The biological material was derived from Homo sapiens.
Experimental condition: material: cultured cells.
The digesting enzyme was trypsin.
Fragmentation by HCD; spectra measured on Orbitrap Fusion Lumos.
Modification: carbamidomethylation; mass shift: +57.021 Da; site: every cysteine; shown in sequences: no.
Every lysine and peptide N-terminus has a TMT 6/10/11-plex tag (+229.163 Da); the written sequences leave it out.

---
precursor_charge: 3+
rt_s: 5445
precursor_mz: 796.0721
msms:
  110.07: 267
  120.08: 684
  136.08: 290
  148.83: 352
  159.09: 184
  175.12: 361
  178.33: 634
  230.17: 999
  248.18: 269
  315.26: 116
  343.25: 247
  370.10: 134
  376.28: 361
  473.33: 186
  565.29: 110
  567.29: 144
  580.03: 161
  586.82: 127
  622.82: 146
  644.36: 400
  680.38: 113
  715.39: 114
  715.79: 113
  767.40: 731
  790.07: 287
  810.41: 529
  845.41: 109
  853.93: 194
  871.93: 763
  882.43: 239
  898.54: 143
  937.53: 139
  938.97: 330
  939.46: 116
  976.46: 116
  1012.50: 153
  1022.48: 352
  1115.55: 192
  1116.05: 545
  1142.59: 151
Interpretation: IWDANGSRDFLDSLGFSTR, probability 0.99
Elemental formula: C103[13C]4H161N28[15N]O33 | Theoretical neutral mass: 2385.1916 Da | Mass error: +1.2 ppm | Share of listed intensity explained: 63% | Protein's organism: Homo sapiens | Residues whose order the peaks leave open: W2-D3, N5-D9, F10-L11, S17-T18
Peak identities:
mz,ion
175.12,y1
567.29,y5
680.38,y6
767.40,y7
882.43,y8
1142.59,y10
871.93,y16²⁺
1022.48,y18²⁺
343.25,b1
644.36,b3
715.39,b4
622.82,b9²⁺
810.41,b12²⁺
853.93,b13²⁺
938.97,b15²⁺
1012.50,b16²⁺
845.41,b13-NH3²⁺
315.26,a1
790.07,precursor-H2O³⁺
120.08,immonium F
159.09,immonium W
230.17,tag ion